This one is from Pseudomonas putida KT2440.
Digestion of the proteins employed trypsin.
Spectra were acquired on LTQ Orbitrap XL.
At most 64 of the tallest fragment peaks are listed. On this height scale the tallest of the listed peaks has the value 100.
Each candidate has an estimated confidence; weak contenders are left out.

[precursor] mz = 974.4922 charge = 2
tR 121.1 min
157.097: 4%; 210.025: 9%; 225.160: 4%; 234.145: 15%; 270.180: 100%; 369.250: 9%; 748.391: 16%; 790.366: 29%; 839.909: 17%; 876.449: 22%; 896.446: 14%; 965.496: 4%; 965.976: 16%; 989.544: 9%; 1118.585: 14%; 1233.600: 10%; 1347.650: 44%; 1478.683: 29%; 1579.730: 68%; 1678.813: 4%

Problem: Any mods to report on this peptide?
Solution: Nope.

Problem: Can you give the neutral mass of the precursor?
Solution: The m/z less the proton mass (1.00728), all multiplied by 2, is 1946.970 Da.

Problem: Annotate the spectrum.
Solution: 234.145 y2 | 748.391 y7 | 876.449 y8 | 989.544 y9 | 1118.585 y10 | 1233.600 y11 | 1347.650 y12 | 1478.683 y13 | 1579.730 y14 | 790.366 y14^2+ | 1678.813 y15 | 839.909 y15^2+ | 896.446 y16^2+ | 157.097 b2 | 270.180 b3 | 369.250 b4 | 965.496 prec-H2O^2+ | 965.976 prec-NH3^2+

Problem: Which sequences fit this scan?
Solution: GVLVTMNDEIQSGRDVSK
Estimated confidence: very strong, 99%